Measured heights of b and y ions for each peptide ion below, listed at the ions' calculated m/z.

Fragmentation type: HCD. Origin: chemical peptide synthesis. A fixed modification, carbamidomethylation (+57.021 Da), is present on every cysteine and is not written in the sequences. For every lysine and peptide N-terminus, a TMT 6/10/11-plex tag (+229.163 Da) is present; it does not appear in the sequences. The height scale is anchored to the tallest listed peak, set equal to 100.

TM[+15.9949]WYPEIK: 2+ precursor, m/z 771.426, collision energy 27
	331.218 (26) <b1>
	376.276 (41) <y1>
	478.253 (9) <b2>
	489.360 (30) <y2>
	618.402 (4) <y3>
	664.333 (24) <b3>
	715.455 (100) <y4>
	827.396 (46) <b4>
	878.518 (25) <y5>
	1053.491 (17) <b6>
	1064.598 (9) <y6>
	1166.575 (13) <b7>
	1211.633 (6) <y7>

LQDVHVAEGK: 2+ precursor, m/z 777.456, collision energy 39
	343.254 (22) <b1>
	376.276 (15) <y1>
	411.737 (4) <b5^2+>
	433.297 (40) <y2>
	435.256 (3) <y6^2+>
	471.313 (15) <b2>
	561.311 (2) <b8^2+>
	562.340 (22) <y3>
	586.340 (100) <b3>
	633.377 (52) <y4>
	685.408 (36) <b4>
	732.445 (30) <y5>
	822.467 (47) <b5>
	869.504 (31) <y6>
	921.536 (18) <b6>
	968.573 (20) <y7>
	992.573 (8) <b7>
	1083.600 (6) <y8>
	1121.615 (7) <b8>
	1211.658 (6) <y9>

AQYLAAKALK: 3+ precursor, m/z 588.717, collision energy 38
	301.207 (86) <b1>
	376.276 (93) <y1>
	429.266 (85) <b2>
	459.331 (30) <y4^2+>
	489.360 (65) <y2>
	494.850 (65) <y5^2+>
	530.368 (81) <y6^2+>
	560.397 (82) <y3>
	586.910 (75) <y7^2+>
	592.329 (85) <b3>
	602.876 (82) <b7^2+>
	638.395 (74) <b8^2+>
	668.442 (79) <y8^2+>
	694.937 (60) <b9^2+>
	705.413 (68) <b4>
	732.471 (100) <y9^2+>
	776.450 (52) <b5>
	847.488 (26) <b6>
	917.655 (17) <y4>
	988.692 (17) <y5>
	1059.729 (19) <y6>
	1172.813 (7) <y7>

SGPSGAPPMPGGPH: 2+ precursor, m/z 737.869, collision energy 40
	156.077 (66) <y1>
	253.130 (46) <y2>
	310.151 (27) <y3>
	317.202 (15) <b1>
	367.172 (26) <y4>
	374.224 (17) <b2>
	464.225 (89) <y5>
	471.276 (2) <b3>
	558.308 (10) <b4>
	595.266 (4) <y6>
	615.330 (54) <b5>
	686.367 (100) <b6>
	692.318 (5) <y7>
	783.420 (12) <b7>
	789.371 (14) <y8>
	880.473 (3) <b8>
	1011.513 (9) <b9>
	1222.609 (1) <b12>

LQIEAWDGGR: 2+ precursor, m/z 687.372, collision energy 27
	175.119 (6) <y1>
	289.162 (100) <y3>
	343.254 (19) <b1>
	404.189 (2) <y4>
	471.313 (11) <b2>
	584.397 (7) <b3>
	590.268 (2) <y5>
	661.305 (13) <y6>
	713.440 (16) <b4>
	784.477 (9) <b5>
	790.348 (5) <y7>
	903.432 (4) <y8>
	970.556 (2) <b6>
	1031.490 (6) <y9>
	1085.583 (31) <b7>
	1142.604 (1) <b8>
	1199.626 (2) <b9>

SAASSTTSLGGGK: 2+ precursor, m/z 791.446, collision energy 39
	317.202 (67) <b1>
	376.276 (30) <y1>
	388.239 (74) <b2>
	433.297 (28) <y2>
	459.276 (65) <b3>
	490.319 (37) <y3>
	546.308 (42) <b4>
	547.340 (100) <y4>
	633.341 (28) <b5>
	660.424 (33) <y5>
	734.388 (23) <b6>
	747.456 (40) <y6>
	835.436 (21) <b7>
	848.504 (26) <y7>
	922.468 (24) <b8>
	949.552 (17) <y8>
	1035.552 (13) <b9>
	1036.584 (21) <y9>
	1092.573 (11) <b10>
	1123.616 (22) <y10>
	1149.595 (5) <b11>
	1194.653 (16) <y11>
	1206.616 (5) <b12>
	1265.690 (11) <y12>

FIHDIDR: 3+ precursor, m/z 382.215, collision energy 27
	175.119 (26) <y1>
	290.146 (10) <y2>
	314.194 (25) <b3^2+>
	328.162 (29) <y5^2+>
	371.708 (36) <b4^2+>
	377.239 (55) <b1>
	384.704 (3) <y6^2+>
	403.230 (40) <y3>
	428.250 (2) <b5^2+>
	485.763 (6) <b6^2+>
	490.323 (100) <b2>
	518.257 (92) <y4>
	627.382 (2) <b3>
	655.316 (10) <y5>
	742.409 (1) <b4>
	768.400 (1) <y6>

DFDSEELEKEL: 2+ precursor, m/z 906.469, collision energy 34
	345.197 (72) <b1>
	492.266 (15) <b2>
	607.292 (100) <b3>
	618.402 (43) <y3>
	694.325 (12) <b4>
	747.445 (23) <y4>
	776.401 (25) <b9^2+>
	823.367 (23) <b5>
	840.922 (34) <b10^2+>
	860.529 (19) <y5>
	952.410 (39) <b6>
	989.572 (13) <y6>
	1065.494 (20) <b7>
	1118.614 (4) <y7>
	1194.536 (28) <b8>
	1205.646 (32) <y8>
	1320.673 (7) <y9>
	1467.742 (9) <y10>

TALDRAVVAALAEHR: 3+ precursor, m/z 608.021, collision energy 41
	175.119 (100) <y1>
	312.178 (57) <y2>
	313.174 (8) <y5^2+>
	331.218 (8) <b1>
	393.737 (12) <b5^2+>
	402.255 (12) <b2>
	441.220 (3) <y3>
	478.790 (3) <b7^2+>
	512.258 (8) <y4>
	515.339 (12) <b3>
	528.324 (14) <b8^2+>
	563.843 (16) <b9^2+>
	596.849 (10) <y11^2+>
	599.361 (30) <b10^2+>
	625.342 (4) <y5>
	630.366 (18) <b4>
	655.903 (20) <b11^2+>
	691.422 (14) <b12^2+>
	696.379 (10) <y6>
	755.943 (12) <b13^2+>
	767.416 (19) <y7>
	824.473 (5) <b14^2+>
	866.484 (14) <y8>
	965.553 (4) <y9>
	1036.590 (7) <y10>
	1126.678 (2) <b9>
	1197.715 (3) <b10>

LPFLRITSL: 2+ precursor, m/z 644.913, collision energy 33
	132.102 (1) <y1>
	219.134 (8) <y2>
	320.182 (3) <y3>
	343.254 (100) <b1>
	428.784 (16) <b5^2+>
	440.307 (1) <b2>
	473.790 (3) <y8^2+>
	485.326 (2) <b6^2+>
	535.850 (6) <b7^2+>
	579.366 (9) <b8^2+>
	587.375 (8) <b3>
	589.367 (2) <y5>
	700.460 (5) <b4>
	702.451 (2) <y6>
	946.572 (66) <y8>

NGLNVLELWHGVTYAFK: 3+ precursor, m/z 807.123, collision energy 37
	344.213 (7) <b1>
	376.276 (46) <y1>
	401.235 (5) <b2>
	514.319 (12) <b3>
	523.344 (41) <y2>
	576.324 (23) <y8^2+>
	594.381 (40) <y3>
	628.362 (43) <b4>
	669.364 (2) <y9^2+>
	703.393 (12) <b10^2+>
	727.430 (59) <b5>
	731.904 (26) <b11^2+>
	757.445 (33) <y4>
	781.438 (8) <b12^2+>
	790.427 (1) <y11^2+>
	831.962 (3) <b13^2+>
	840.514 (33) <b6>
	858.492 (61) <y5>
	913.494 (2) <b14^2+>
	949.012 (2) <b15^2+>
	953.525 (2) <y14^2+>
	957.561 (22) <y6>
	969.557 (100) <b7>
	1014.582 (75) <y7>
	1082.641 (76) <b8>
	1151.641 (24) <y8>
	1268.720 (21) <b9>
	1337.720 (6) <y9>
	1405.779 (1) <b10>
	1450.804 (2) <y10>

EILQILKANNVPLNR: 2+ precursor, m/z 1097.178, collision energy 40
	175.119 (24) <y1>
	359.213 (100) <b1>
	472.297 (62) <b2>
	499.299 (42) <y4>
	585.381 (38) <b3>
	598.367 (12) <y5>
	648.936 (9) <b7^2+>
	712.410 (6) <y6>
	713.440 (61) <b4>
	741.476 (17) <b9^2+>
	798.498 (25) <b10^2+>
	826.524 (25) <b5>
	897.490 (14) <y8>
	939.608 (7) <b6>
	1254.748 (6) <y9>
	1367.832 (8) <y10>
	1480.916 (6) <y11>

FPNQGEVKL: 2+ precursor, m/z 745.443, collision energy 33
	377.239 (100) <b1>
	474.291 (2) <b2>
	489.360 (16) <y2>
	557.327 (24) <y8^2+>
	588.334 (4) <b3>
	588.428 (14) <y3>
	679.895 (27) <b8^2+>
	716.393 (7) <b4>
	717.471 (3) <y4>
	774.492 (16) <y5>
	902.457 (7) <b6>
	1001.525 (6) <b7>
	1016.594 (6) <y7>
	1113.646 (88) <y8>

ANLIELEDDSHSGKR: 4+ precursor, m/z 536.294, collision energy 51
	175.119 (8) <y1>
	301.207 (28) <b1>
	338.719 (2) <y4^2+>
	407.248 (3) <y5^2+>
	415.250 (100) <b2>
	450.764 (10) <y6^2+>
	508.278 (4) <y7^2+>
	528.334 (48) <b3>
	565.791 (2) <y8^2+>
	630.312 (2) <y9^2+>
	641.418 (8) <b4>
	676.430 (2) <y4>
	770.461 (5) <b5>